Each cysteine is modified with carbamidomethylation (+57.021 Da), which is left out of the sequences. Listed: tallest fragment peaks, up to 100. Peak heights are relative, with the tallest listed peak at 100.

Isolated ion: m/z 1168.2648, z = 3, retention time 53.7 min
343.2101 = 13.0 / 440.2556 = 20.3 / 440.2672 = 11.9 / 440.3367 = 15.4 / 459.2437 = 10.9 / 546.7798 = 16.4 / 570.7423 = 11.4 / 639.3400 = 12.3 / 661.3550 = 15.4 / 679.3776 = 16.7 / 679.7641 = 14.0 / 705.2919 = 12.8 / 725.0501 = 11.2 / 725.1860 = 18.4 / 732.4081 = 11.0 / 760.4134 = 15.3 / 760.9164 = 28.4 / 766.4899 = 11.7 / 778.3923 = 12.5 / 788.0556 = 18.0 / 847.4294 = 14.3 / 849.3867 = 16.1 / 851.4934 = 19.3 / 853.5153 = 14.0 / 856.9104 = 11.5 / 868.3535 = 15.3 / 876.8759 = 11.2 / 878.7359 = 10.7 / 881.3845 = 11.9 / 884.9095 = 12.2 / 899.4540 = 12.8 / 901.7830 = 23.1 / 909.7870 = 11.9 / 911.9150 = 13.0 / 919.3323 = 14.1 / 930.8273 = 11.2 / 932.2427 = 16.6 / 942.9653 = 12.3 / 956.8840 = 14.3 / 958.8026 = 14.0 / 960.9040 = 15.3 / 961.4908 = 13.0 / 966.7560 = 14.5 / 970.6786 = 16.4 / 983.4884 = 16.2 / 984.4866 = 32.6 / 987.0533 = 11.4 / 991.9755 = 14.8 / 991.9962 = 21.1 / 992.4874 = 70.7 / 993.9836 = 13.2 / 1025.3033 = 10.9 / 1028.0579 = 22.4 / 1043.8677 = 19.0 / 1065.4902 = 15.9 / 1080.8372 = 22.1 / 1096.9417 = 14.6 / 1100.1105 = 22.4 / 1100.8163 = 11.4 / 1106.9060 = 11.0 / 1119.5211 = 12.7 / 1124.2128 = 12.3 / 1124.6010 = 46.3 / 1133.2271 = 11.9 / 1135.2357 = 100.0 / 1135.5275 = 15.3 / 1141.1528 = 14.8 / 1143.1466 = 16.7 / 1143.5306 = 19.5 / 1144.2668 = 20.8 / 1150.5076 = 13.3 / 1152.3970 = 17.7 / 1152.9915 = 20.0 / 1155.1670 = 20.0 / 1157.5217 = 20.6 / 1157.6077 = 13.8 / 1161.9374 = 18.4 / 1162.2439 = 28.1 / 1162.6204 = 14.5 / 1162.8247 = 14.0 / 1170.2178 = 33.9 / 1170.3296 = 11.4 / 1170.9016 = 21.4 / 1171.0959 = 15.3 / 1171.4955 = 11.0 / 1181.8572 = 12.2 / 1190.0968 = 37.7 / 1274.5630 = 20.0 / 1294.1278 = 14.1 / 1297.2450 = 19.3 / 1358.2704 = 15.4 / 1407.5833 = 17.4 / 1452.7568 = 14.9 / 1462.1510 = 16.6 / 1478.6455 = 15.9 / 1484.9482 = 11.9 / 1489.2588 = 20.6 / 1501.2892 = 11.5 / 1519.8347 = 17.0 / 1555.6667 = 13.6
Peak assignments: 343.2101 [y3 +PAR]; 440.2672 [y4 +P]; 1124.6010 [y11]; 1519.8347 [y15]; 760.4134 [y15++]; 987.0533 [y20++]; 1100.1105 [y22++ +PQ(deam)]; 1501.2892 [y30++]; 881.3845 [b8]; 899.4540 [b18++]; 942.9653 [b19++ +S]; 992.4874 [b20++ +V]; 1190.0968 [b24++]; 639.3400 [y13-NH3++]; 983.4884 [b20-H2O++]; 1162.2439 [prec-H2O+++]
Call: VSGEEELHTGPPAPQ(deam)GPLSVPQGLPTQSLASPPAR - 70%
Observed mass: 3501.773 Da

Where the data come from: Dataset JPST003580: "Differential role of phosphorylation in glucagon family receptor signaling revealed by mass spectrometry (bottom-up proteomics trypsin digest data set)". Sampled organism(s): Homo sapiens. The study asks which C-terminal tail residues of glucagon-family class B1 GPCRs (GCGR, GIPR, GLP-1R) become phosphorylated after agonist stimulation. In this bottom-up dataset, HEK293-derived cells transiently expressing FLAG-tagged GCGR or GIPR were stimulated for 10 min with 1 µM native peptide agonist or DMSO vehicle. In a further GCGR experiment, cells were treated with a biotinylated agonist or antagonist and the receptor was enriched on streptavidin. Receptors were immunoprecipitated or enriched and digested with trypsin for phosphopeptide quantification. Experimental condition: strain: FreeStyle 293-F; material: cells; treatment: vehicle (DMSO); time: 10 min. For digestion, trypsin was used.